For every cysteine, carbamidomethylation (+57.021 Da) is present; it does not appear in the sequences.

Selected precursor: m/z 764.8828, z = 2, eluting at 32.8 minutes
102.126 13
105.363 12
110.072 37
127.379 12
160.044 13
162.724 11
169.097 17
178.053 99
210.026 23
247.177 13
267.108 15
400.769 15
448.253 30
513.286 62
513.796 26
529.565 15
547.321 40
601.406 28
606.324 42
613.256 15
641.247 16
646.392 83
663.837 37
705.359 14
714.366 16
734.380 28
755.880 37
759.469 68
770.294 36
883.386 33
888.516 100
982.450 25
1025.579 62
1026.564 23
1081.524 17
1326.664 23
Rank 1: TTDGEHEIVVATTR 99%
Modified residues: none
Monoisotopic mass: 1527.7529 Da
Precursor mass error: -1.2 ppm
Intensity explained: 70%
Bonds covered: 9 of 13
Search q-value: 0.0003
Neutral mass: 1527.751 Da
Peak labels:
102.126 13 ?
105.363 12 ?
110.072 37 imm H
127.379 12 ?
160.044 13 ?
162.724 11 ?
169.097 17 ?
178.053 99 ?
210.026 23 ?
247.177 13 ?
267.108 15 EH internal
400.769 15 ?
448.253 30 y4
513.286 62 y9++
513.796 26 ?
529.565 15 ?
547.321 40 y5
601.406 28 ?
606.324 42 y11++
613.256 15 a6
641.247 16 b6
646.392 83 y6
663.837 37 y12++
705.359 14 y13-H2O++
714.366 16 y13++
734.380 28 ?
755.880 37 prec-H2O++
759.469 68 y7
770.294 36 b7
883.386 33 b8
888.516 100 y8
982.450 25 b9
1025.579 62 y9
1026.564 23 ?
1081.524 17 b10
1326.664 23 y12

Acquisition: enzyme=trypsin. Data were collected with HCD fragmentation on Q Exactive.